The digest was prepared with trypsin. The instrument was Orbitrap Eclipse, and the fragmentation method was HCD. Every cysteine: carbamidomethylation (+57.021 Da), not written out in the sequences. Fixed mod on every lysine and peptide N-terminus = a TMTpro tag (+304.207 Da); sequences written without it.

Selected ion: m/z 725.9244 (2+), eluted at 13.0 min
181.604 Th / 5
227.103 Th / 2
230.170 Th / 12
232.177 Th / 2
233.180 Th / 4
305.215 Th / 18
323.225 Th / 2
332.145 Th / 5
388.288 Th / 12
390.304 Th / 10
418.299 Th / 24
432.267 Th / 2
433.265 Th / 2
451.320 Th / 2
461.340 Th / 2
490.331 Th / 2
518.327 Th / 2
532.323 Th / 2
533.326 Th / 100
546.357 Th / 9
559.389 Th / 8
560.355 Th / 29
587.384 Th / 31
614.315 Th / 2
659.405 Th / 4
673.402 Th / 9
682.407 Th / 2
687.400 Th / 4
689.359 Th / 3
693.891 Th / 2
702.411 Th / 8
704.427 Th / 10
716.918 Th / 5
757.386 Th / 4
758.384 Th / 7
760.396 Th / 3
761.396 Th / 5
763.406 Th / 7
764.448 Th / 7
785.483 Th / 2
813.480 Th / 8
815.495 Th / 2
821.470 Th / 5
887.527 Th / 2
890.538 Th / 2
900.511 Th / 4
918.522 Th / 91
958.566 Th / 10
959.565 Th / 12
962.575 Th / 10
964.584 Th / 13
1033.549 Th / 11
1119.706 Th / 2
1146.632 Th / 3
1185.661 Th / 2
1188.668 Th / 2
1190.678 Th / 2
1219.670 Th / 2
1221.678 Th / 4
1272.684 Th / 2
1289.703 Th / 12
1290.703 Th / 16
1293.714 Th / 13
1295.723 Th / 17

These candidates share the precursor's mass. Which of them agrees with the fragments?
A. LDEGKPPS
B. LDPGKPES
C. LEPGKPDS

B
Matched b and y ions per candidate: 5 for A, 11 for B and 3 for C.

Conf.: firm, 99%
Annotation:
227.103 → internal PE
305.215 → cleaved tag
332.145 → y3
390.304 → a1
418.299 → b1
490.331 → internal GK
533.326 → b2
560.355 → b5++
587.384 → internal PGK
659.405 → a4
673.402 → b7++
687.400 → b4
702.411 → internal DPGK
716.918 → precursor-H2O++
764.448 → y4
813.480 → internal PGKPE
821.470 → y5
900.511 → y6-H2O
918.522 → y6
1033.549 → y7
1119.706 → b5